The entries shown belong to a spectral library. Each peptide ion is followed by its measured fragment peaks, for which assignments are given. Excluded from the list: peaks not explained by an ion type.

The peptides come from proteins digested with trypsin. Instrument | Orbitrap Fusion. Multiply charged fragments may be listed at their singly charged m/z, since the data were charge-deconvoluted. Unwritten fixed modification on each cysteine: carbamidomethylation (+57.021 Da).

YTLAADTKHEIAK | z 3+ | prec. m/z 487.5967
[
* Mz 129.102 Int 42 y1-H2O
* Mz 130.086 Int 9 y1-NH3
* Mz 136.076 Int 100 immonium Y
* Mz 147.113 Int 18 y1
* Mz 218.151 Int 10 y2
* Mz 237.124 Int 28 a2
* Mz 247.107 Int 7 b2-H2O
* Mz 265.118 Int 12 b2
* Mz 597.332 Int 13 y5
* Mz 826.476 Int 11 y7
* Mz 1012.528 Int 6 y9
* Mz 1083.582 Int 12 y10
* Mz 1196.648 Int 10 y11
]
Conf.: 99%

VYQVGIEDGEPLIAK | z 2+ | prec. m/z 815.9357
[
* Mz 101.071 Int 88 immonium Q
* Mz 129.102 Int 72 y1-H2O
* Mz 130.086 Int 20 y1-NH3
* Mz 136.076 Int 84 immonium Y
* Mz 147.113 Int 25 y1
* Mz 200.139 Int 38 y2-H2O
* Mz 201.123 Int 25 y2-NH3
* Mz 218.149 Int 13 y2
* Mz 228.133 Int 15 int(QV)
* Mz 235.144 Int 71 a2
* Mz 263.139 Int 49 b2
* Mz 292.129 Int 30 int(YQ)
* Mz 331.234 Int 16 y3
* Mz 391.200 Int 100 b3
* Mz 541.371 Int 55 y5
* Mz 842.452 Int 25 y8
* Mz 1141.606 Int 39 y11
* Mz 1240.692 Int 41 y12
]
Conf.: 99%

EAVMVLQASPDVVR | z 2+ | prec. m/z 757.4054
[
* Mz 175.119 Int 18 y1
* Mz 201.087 Int 53 b2
* Mz 231.117 Int 18 int(VM)
* Mz 282.146 Int 13 b3-H2O
* Mz 300.156 Int 76 b3
* Mz 373.257 Int 13 y3
* Mz 413.183 Int 16 b4-H2O
* Mz 431.195 Int 42 b4
* Mz 530.262 Int 11 b5
* Mz 585.335 Int 26 y5
* Mz 672.366 Int 41 y6
* Mz 743.405 Int 69 y7
* Mz 854.431 Int 14 y8-NH3
* Mz 871.462 Int 63 y8
* Mz 984.549 Int 100 y9
* Mz 1083.617 Int 39 y10
* Mz 1214.656 Int 19 y11
]
Conf.: 99%

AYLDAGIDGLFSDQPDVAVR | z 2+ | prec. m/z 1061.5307
[
* Mz 136.076 Int 54 immonium Y
* Mz 175.120 Int 35 y1
* Mz 207.113 Int 53 a2
* Mz 235.109 Int 63 b2
* Mz 274.185 Int 20 y2
* Mz 345.229 Int 20 y3
* Mz 444.295 Int 21 y4
* Mz 656.368 Int 59 y6
* Mz 784.424 Int 75 y7
* Mz 986.487 Int 26 y9
* Mz 1133.555 Int 100 y10
* Mz 1303.644 Int 26 y12
* Mz 1418.672 Int 78 y13
* Mz 1588.808 Int 22 y15
]
Conf.: 99%